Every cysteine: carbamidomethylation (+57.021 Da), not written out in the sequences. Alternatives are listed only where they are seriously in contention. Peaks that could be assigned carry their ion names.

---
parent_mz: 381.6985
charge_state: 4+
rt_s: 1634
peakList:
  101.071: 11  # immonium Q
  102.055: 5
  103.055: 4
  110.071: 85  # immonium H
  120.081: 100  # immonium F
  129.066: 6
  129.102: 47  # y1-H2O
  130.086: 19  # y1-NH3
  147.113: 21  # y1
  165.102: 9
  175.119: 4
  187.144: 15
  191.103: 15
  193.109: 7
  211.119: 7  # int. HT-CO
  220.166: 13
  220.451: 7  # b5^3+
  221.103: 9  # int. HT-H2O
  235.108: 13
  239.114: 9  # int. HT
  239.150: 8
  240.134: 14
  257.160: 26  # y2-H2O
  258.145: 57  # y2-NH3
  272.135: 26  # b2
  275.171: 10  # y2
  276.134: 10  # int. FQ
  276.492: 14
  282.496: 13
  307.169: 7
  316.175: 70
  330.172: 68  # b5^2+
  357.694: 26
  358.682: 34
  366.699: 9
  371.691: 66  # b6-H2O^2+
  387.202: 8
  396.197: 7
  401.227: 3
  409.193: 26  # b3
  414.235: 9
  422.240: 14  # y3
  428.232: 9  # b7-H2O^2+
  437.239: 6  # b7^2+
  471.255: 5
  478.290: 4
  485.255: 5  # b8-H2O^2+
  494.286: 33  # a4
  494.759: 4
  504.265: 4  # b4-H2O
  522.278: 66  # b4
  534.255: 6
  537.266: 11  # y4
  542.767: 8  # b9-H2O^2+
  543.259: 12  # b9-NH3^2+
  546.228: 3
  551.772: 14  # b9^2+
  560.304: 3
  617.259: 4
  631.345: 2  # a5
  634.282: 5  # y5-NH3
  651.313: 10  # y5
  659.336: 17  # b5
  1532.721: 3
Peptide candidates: {"RDHLHTLNDFQK": "secure, 99%"}
Modifications: none | Elemental formula: C66H102N22O20 | Error: +0.5 ppm | Bond coverage: 9 of 11 | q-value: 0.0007 | Neutral mass: 1522.765 Da

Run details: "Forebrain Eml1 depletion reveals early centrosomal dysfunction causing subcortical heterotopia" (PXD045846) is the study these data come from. The biological source of the sample is Mus musculus. Recorded for this sample: strain: Neuro2A; material: cells; genotype: BioID-EML1 T243A mutant; treatment: biotin; dose: 0.05 mM; extract: streptavidin pull-down of biotinylated proteins. Protein digestion was performed with trypsin. Instrument = Q Exactive; fragmentation = HCD.